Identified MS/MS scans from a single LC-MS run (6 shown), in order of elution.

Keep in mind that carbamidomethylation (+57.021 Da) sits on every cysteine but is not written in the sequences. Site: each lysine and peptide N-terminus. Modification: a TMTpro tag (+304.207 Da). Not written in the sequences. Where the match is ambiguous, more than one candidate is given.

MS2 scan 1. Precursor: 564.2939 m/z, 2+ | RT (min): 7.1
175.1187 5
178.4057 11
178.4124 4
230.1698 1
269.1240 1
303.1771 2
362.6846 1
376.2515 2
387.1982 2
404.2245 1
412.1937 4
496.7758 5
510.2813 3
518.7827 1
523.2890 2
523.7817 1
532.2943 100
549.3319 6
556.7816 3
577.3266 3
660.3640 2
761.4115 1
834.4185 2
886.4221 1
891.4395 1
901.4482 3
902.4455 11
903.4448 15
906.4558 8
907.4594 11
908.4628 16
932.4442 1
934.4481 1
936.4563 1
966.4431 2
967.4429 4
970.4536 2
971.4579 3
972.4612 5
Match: ASNM(+15.99)TQR
Confidence: 90%
Alternative assignments: n/a
Matched peaks:
* 175.1187 = y1
* 303.1771 = y2
* 376.2515 = b1
* 387.1982 = y3-NH3
* 404.2245 = y3
* 532.2943 = p-CH4SO^2
* 549.3319 = a3
* 577.3266 = b3
* 660.3640 = b4-CH4SO
* 761.4115 = b5-CH4SO

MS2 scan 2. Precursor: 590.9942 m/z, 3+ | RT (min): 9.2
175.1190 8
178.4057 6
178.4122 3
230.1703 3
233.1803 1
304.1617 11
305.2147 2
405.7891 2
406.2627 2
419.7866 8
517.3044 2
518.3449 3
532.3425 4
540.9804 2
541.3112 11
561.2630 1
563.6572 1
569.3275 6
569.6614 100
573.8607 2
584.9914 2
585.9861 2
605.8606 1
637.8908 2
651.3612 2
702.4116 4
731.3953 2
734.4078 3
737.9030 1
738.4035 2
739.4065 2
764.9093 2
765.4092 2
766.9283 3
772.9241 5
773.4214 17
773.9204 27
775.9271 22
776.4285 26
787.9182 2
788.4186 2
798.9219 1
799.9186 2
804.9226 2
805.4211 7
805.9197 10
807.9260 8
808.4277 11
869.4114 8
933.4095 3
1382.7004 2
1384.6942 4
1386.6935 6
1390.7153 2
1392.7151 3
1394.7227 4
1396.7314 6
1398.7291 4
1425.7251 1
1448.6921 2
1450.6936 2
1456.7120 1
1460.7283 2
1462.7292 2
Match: TKPQM(+15.99)QEER
Confidence: 90%
Alternative assignments: n/a
Matched peaks:
* 175.1190 = y1
* 304.1617 = y2
* 305.2147 = tag ion
* 406.2627 = b1
* 419.7866 = b2^2
* 532.3425 = b4^2
* 561.2630 = y4
* 569.6614 = p-CH4SO^3
* 584.9914 = p-H2O^3
* 605.8606 = b5^2
* 734.4078 = b7^2
* 869.4114 = y7-CH4SO
* 933.4095 = y7

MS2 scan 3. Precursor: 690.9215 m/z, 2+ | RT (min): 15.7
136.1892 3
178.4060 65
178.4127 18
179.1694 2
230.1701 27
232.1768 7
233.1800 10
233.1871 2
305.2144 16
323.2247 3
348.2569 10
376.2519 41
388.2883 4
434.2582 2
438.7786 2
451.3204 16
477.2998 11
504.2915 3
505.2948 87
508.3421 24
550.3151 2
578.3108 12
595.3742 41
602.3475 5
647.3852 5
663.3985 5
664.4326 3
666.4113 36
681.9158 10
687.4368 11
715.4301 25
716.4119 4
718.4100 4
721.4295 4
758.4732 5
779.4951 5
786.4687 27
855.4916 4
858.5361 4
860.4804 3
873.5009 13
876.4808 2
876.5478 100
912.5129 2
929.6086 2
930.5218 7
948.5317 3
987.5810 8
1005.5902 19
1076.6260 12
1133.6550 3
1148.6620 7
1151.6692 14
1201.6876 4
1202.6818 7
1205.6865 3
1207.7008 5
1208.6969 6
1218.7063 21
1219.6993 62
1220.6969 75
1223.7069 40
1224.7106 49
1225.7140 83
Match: AEPLASGK
Confidence: 99%
Alternative assignments: n/a
Matched peaks:
* 305.2144 = tag ion
* 348.2569 = a1
* 376.2519 = b1
* 438.7786 = y6^2
* 451.3204 = y1
* 477.2998 = a2
* 505.2948 = b2
* 508.3421 = y2
* 595.3742 = y3
* 602.3475 = b3
* 666.4113 = y4
* 681.9158 = p-H2O^2
* 687.4368 = a4
* 715.4301 = b4
* 758.4732 = a5
* 779.4951 = y5
* 786.4687 = b5
* 855.4916 = b6-H2O
* 858.5361 = y6-H2O
* 873.5009 = b6
* 876.5478 = y6
* 912.5129 = b7-H2O
* 930.5218 = b7
* 987.5810 = y7-H2O
* 1005.5902 = y7

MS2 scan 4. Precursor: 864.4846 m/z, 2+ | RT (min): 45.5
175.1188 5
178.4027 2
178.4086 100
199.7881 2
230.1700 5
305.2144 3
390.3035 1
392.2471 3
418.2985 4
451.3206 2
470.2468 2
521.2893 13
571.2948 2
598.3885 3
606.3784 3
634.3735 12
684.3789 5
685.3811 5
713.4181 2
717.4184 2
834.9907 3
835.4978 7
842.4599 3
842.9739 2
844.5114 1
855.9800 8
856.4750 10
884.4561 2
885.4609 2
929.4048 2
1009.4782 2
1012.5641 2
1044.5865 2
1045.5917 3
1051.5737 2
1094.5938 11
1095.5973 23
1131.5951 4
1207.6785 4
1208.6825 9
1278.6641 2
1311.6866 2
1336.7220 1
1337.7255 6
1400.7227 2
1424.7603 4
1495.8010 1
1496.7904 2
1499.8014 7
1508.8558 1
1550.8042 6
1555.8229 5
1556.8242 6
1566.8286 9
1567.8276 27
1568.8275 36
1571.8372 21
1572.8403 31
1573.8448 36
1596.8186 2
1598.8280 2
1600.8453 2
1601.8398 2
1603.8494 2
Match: SELPIAELTGHTR
Confidence: 99%
Alternative assignments: n/a
Matched peaks:
* 175.1188 = y1
* 305.2144 = tag ion
* 392.2471 = b1
* 470.2468 = y4
* 521.2893 = b2
* 571.2948 = y5
* 606.3784 = a3
* 634.3735 = b3
* 684.3789 = y6
* 713.4181 = b4-H2O
* 844.5114 = b5
* 884.4561 = y8
* 885.4609 = y8 13C
* 1044.5865 = b7
* 1094.5938 = y10
* 1207.6785 = y11
* 1336.7220 = y12
Likely co-fragmented peptide: LGQNGIEDFK, 2+, precursor 864.99. Ions: y1 451.3206, y2 598.3885, b4 717.4184, y4 842.4599, y6 1012.5641, b8 1131.5951, b9 1278.6641, y9 1311.6866

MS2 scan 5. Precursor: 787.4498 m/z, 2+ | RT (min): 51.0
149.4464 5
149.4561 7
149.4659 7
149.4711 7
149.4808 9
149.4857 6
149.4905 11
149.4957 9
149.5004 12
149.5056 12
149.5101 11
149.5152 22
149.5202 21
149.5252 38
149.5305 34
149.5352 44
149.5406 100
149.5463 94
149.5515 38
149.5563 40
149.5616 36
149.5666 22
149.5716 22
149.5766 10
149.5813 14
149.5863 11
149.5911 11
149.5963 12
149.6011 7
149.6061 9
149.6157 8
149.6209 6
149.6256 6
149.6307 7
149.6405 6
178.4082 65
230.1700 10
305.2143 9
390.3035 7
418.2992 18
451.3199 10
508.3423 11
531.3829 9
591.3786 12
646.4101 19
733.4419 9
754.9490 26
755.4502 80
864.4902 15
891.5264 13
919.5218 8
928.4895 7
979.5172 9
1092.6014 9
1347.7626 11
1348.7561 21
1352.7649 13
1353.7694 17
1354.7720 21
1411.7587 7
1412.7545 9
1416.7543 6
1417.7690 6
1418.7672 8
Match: LIDSWM(+15.99)GK
Confidence: 90%
Alternative assignments: n/a
Matched peaks:
* 305.2143 = tag ion
* 390.3035 = a1
* 418.2992 = b1
* 451.3199 = y1
* 508.3423 = y2
* 531.3829 = b2
* 591.3786 = y3-CH4SO
* 646.4101 = b3
* 733.4419 = b4
* 755.4502 = p-CH4SO^2
* 864.4902 = y5-CH4SO
* 891.5264 = a5
* 919.5218 = b5
* 928.4895 = y5
* 979.5172 = y6-CH4SO
* 1092.6014 = y7-CH4SO

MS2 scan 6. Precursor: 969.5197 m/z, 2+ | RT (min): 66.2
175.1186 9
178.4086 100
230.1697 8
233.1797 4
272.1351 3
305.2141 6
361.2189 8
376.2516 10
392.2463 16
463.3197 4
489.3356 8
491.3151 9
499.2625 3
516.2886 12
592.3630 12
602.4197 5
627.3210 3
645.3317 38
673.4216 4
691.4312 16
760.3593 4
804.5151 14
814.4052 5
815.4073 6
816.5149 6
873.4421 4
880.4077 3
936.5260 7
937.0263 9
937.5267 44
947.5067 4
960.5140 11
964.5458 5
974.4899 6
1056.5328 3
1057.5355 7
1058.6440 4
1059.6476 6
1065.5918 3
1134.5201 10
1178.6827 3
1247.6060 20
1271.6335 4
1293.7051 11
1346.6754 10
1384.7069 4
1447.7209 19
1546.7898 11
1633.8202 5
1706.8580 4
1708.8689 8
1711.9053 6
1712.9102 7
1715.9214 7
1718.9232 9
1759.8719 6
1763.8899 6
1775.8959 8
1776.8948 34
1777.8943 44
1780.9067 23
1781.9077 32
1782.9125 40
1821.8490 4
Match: SVTVLCTLDENLNR
Confidence: 99%
Alternative assignments: n/a
Matched peaks:
* 175.1186 = y1
* 272.1351 = y2-NH3
* 305.2141 = tag ion
* 392.2463 = b1
* 463.3197 = a2
* 491.3151 = b2
* 499.2625 = y4-NH3
* 516.2886 = y4
* 592.3630 = b3
* 627.3210 = y5-H2O
* 645.3317 = y5
* 673.4216 = b4-H2O
* 691.4312 = b4
* 760.3593 = y6
* 804.5151 = b5
* 873.4421 = y7
* 960.5140 = p-H2O^2
* 964.5458 = b6
* 974.4899 = y8
* 1065.5918 = b7
* 1134.5201 = y9
* 1178.6827 = b8
* 1247.6060 = y10
* 1293.7051 = b9
* 1346.6754 = y11
* 1447.7209 = y12
* 1546.7898 = y13
Likely co-fragmented peptide: AILVDLEPGTM(+15.99)DSVR, 2+, precursor 968.52. Ions: y3 361.2189, b2 489.3356, b3 602.4197, b5 816.5149, b7 1058.6440

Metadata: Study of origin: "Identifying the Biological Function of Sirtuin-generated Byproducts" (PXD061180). The biological material was derived from Homo sapiens. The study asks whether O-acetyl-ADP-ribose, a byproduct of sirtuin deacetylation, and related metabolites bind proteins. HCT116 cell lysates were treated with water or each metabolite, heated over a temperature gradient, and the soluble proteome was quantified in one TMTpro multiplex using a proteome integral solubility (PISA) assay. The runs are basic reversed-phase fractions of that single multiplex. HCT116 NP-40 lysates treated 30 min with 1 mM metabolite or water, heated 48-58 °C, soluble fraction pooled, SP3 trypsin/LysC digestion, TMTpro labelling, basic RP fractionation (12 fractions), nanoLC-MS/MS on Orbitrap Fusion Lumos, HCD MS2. Recorded for this sample: strain: HCT116; material: cell lysate; extract: soluble fraction after 48-58 °C heat gradient; multiplexed treatments: water control, O-acetyl-ADP-ribose, ADP-ribose, nicotinamide, NAD, AMP (1 mM each). Protease: trypsin. Instrument used: Orbitrap Fusion Lumos. Fragmentation used: HCD.